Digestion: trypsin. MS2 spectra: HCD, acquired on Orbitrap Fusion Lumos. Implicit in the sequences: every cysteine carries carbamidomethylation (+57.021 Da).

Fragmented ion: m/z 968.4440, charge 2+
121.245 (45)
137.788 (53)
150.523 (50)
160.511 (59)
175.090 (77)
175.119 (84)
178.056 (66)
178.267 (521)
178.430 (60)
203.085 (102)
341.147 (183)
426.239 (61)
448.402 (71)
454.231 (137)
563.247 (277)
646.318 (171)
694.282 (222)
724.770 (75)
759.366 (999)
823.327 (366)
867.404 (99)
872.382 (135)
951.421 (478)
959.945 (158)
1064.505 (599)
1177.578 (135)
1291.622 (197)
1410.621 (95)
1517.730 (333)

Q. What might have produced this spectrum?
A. MATDPENIIKEMPMCR
Estimated confidence: confident, 99%

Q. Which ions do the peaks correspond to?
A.
y1 +R 175.12
y4 +PMC 563.25
y5 +M 694.28
y6 +E 823.33
y7 +K 951.42
y8 +I 1064.51
y9 +I 1177.58
y10 +N 1291.62
y10^2 646.32
y12 +PE 1517.73
y12^2 759.37
y14^2 +TD 867.40
b2 +MA 203.09
b8 872.38
a2 175.09
int PEN 341.15
int PENI 454.23

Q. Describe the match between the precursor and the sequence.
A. The expected m/z is 968.4434, making the error +0.6 ppm.

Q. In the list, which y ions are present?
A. y1, y4, y5, y6, y7, y8, y9, y10, y12 and y14.

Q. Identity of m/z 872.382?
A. m/z 872.382 is assigned as b8, that is, the first 8 residues (MATDPENI), charge 1+.

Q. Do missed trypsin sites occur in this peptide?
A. 1 altogether: after K10.